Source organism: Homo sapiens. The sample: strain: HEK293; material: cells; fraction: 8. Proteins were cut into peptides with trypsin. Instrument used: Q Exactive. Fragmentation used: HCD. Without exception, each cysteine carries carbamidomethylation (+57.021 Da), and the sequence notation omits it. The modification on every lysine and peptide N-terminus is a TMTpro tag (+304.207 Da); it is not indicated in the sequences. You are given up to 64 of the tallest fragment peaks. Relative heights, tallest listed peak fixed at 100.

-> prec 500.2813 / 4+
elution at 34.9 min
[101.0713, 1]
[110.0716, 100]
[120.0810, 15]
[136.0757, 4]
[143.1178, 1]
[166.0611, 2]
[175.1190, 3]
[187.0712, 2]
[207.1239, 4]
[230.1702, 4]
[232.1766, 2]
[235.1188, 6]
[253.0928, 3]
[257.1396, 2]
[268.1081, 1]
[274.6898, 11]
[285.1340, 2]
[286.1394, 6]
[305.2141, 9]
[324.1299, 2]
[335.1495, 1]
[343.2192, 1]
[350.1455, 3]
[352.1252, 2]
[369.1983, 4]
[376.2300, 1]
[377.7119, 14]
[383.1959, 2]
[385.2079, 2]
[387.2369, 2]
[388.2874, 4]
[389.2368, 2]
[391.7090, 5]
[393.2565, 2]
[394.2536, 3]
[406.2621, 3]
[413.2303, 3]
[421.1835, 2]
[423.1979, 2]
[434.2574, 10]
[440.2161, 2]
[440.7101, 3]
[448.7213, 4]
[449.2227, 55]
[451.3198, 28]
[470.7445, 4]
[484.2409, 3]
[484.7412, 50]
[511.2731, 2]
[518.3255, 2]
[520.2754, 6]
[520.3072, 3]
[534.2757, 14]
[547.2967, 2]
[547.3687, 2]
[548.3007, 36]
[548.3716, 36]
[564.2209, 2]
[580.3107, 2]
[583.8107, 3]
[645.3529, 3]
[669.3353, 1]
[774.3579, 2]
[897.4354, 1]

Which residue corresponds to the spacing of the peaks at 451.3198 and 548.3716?
Here the gap is 97.0518, a match for proline (P) with its residue mass of 97.0528.

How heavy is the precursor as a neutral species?
The expression (m/z − 1.00728) × 4 evaluates to 1997.096 Da.

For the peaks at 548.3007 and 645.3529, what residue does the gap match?
The spacing of 97.0522 matches proline (P), whose residue mass is 97.0528.

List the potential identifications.
ENPHDAVVFHPK
Reliability: confident, 99%
Competing matches: n/a

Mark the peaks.
imm. H at 110.0716, imm. F at 120.0810, int. DA at 187.0712, int. PH-CO at 207.1239, int. PH at 235.1188, int. HD at 253.0928, int. FH-CO at 257.1396, y2(2+) at 274.6898, int. FH at 285.1340, int. DAV at 286.1394, whole tag at 305.2141, int. HDA at 324.1299, y3(2+) at 343.2192, int. PHD at 350.1455, b4-NH3(2+) at 383.1959, int. DAVV at 385.2079, b4(2+) at 391.7090, a1 at 406.2621, int. PHDA at 421.1835, int. HDAV at 423.1979, b1 at 434.2574, b5-H2O(2+) at 440.2161, b5-NH3(2+) at 440.7101, b5(2+) at 449.2227, y1 at 451.3198, b6(2+) at 484.7412, a2 at 520.3072, b7(2+) at 534.2757, b2 at 548.3007, y2 at 548.3716, b8(2+) at 583.8107, b3 at 645.3529, b5 at 897.4354

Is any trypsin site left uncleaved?
Zero missed sites.